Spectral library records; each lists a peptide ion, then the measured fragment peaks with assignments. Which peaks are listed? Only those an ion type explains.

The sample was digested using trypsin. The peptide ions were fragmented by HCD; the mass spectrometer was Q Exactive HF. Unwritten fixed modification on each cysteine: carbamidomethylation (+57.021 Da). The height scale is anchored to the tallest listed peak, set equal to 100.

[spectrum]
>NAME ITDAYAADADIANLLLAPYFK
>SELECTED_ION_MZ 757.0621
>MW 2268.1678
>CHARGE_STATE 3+
MZ;Relative intensity;Annotation
120.081;9;immonium F
129.102;13;y1-H2O
136.075;27;immonium Y
147.112;17;y1
186.087;14;internal AN
187.071;11;internal DA
187.143;18;a2
215.138;17;b2
227.174;9;internal LL
233.127;16;internal PY-CO
235.107;10;internal AY
261.122;30;internal PY
288.117;15;internal TDA
294.180;42;y2
299.169;10;internal IAN
302.097;10;internal DAD
312.152;8;b3-H2O
330.164;13;b3
332.158;8;internal APY
373.134;8;internal ADAD
401.202;13;b4
408.190;14;internal PYF
421.169;9;internal DAYA
451.180;8;internal TDAY
457.242;11;y3
554.295;100;y4
564.259;10;b5
625.332;44;y5
635.301;11;b6
706.334;9;b7
738.416;44;y6
851.499;34;y7
1007.428;25;b10
1078.632;9;y9
Estimated confidence: secure, 99%

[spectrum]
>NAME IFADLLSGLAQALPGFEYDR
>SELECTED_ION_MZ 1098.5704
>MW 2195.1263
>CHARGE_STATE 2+
MZ;Relative intensity;Annotation
120.081;14;immonium F
136.076;4;immonium Y
175.119;34;y1
201.124;4;internal LS
227.174;7;internal LL
229.118;4;internal DL
233.164;12;a2
261.159;14;b2
300.155;10;internal ADL
332.196;4;b3
334.139;22;internal FAD
342.200;7;internal DLL
413.238;8;internal ADLL
419.228;8;a4
447.223;23;b4
453.209;10;y3
532.314;9;a5
560.309;15;b5
582.250;7;y4
673.397;4;b6
786.333;5;y6
817.442;8;b8
866.364;5;y7-NH3
883.393;100;y7
930.524;4;b9
996.475;21;y8
1067.512;22;y9
1178.545;5;y10-NH3
1195.570;17;y10
1266.609;33;y11
1379.695;7;y12
1436.718;18;y13
1523.745;28;y14
1636.837;9;y15
Estimated confidence: secure, 99%